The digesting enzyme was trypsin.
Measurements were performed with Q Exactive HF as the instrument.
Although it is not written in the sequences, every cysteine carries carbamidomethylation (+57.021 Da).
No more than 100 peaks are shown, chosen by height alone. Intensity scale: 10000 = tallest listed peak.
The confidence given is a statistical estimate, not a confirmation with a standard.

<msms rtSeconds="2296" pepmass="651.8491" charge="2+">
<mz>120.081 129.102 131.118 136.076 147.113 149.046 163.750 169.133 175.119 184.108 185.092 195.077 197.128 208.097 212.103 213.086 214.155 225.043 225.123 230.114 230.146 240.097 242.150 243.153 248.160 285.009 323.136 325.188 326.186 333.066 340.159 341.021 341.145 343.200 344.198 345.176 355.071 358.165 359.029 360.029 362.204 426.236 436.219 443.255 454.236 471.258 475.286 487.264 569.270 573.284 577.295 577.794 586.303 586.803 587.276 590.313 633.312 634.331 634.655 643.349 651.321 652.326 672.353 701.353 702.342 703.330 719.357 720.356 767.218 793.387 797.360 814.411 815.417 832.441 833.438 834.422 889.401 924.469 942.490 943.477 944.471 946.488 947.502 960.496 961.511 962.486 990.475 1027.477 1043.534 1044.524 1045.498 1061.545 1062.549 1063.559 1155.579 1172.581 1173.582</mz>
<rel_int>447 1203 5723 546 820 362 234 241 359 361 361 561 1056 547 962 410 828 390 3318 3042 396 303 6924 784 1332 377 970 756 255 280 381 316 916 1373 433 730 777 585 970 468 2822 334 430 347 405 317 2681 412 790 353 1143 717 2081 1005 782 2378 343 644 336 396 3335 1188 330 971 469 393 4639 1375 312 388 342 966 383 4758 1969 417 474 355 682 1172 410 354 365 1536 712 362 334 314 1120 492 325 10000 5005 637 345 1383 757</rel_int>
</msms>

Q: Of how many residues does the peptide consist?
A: It contains 11 residues.

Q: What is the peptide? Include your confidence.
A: IQTQIEDLNTK
Posterior probability: 99%

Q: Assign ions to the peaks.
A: [(147.113, "y1"), (248.160, "y2"), (362.204, "y3"), (475.286, "y4"), (590.313, "y5"), (719.357, "y6"), (832.441, "y7"), (960.496, "y8"), (1061.545, "y9"), (242.150, "b2"), (343.200, "b3"), (471.258, "b4"), (129.102, "y1-H2O"), (230.146, "y2-H2O"), (344.198, "y3-H2O"), (345.176, "y3-NH3"), (573.284, "y5-NH3"), (701.353, "y6-H2O"), (942.490, "y8-H2O"), (943.477, "y8-NH3"), (1043.534, "y9-H2O"), (1044.524, "y9-NH3"), (1172.581, "y10-NH3"), (586.303, "y10-H2O 2+"), (225.123, "b2-NH3"), (325.188, "b3-H2O"), (454.236, "b4-NH3"), (924.469, "b8-NH3"), (214.155, "a2"), (212.103, "internal QT-H2O"), (230.114, "internal QT"), (243.153, "b2 M+1"), (586.803, "y10-H2O 2+ M+1"), (720.356, "y6 M+1"), (833.438, "y7 M+1"), (1062.549, "y9 M+1"), (1063.559, "y9 M+2"), (1173.582, "y10-NH3 M+1")]

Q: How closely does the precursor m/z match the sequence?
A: Calculation gives m/z 651.8486, hence an error of +0.7 ppm.

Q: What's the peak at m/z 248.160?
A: The peak at m/z 248.160 is the ion y2, which here means the last 2 residues (TK), charge 1+.

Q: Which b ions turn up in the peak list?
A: b2, b3 and b4.